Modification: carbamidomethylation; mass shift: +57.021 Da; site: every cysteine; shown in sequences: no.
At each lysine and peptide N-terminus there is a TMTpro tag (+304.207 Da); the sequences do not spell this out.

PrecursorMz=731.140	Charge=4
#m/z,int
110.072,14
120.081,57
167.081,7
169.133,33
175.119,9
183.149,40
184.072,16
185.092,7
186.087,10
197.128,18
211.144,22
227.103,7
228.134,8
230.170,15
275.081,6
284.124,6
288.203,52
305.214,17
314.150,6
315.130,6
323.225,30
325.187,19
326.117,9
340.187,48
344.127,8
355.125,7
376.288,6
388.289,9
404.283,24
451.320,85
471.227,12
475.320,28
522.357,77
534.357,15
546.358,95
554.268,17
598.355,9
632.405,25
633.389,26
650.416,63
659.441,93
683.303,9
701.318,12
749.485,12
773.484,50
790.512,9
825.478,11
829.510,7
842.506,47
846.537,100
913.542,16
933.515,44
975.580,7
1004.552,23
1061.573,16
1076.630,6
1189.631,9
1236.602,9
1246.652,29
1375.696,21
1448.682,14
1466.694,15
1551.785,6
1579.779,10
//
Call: VAAINCAGQGEPIEMTEPVQAK (99%)
Mods: only the fixed ones
Chemical formula: C113[13C]14H211N29[15N]4O40S2
Bond coverage: 18 of 21
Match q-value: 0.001
Protein: Titin (TTN, A0A9F5I8Y1)
Residues: 26534-26555
Species: Python bivittatus
Observed mass: 2920.531 Da
Stretches of unproven order: P12-M15
Assigned peaks:
ion	m/z
y1	451.320
y2	522.357
y3	650.416
y4	749.485
y5	846.537
y6	975.580
y7	1076.630
b1	404.283
b2	475.320
b3	546.358
b4	659.441
b5	773.484
b6	933.515
b7	1004.552
b8	1061.573
b9	1189.631
b10	1246.652
b11	1375.696
y3-H2O	632.405
y3-NH3	633.389
y5-NH3	829.510
a1	376.288
int(PV-CO)	169.133
int(PI-CO)	183.149
int(GQ)	186.087
int(PV)	197.128
int(PI)	211.144
int(EP)	227.103
int(IN)	228.134
int(NC)	275.081
int(GEP)	284.124
int(AGQG)	314.150
int(QGE)	315.130
int(PVQ)	325.187
int(EPI)	340.187
int(PIEM)	471.227
int(PIEMTE)	701.318
intact tag	305.214

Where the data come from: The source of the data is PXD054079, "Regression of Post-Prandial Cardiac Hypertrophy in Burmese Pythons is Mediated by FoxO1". organism=Python bivittatus. Experimental condition: material: heart ventricle tissue; mixed: pooled feeding timepoints (TMT multiplex). The peptides result from digestion with trypsin. Mass spectrometer used: Q Exactive HF-X. Processing: isotope clusters collapsed and converted to charge 1; other peaks left as measured.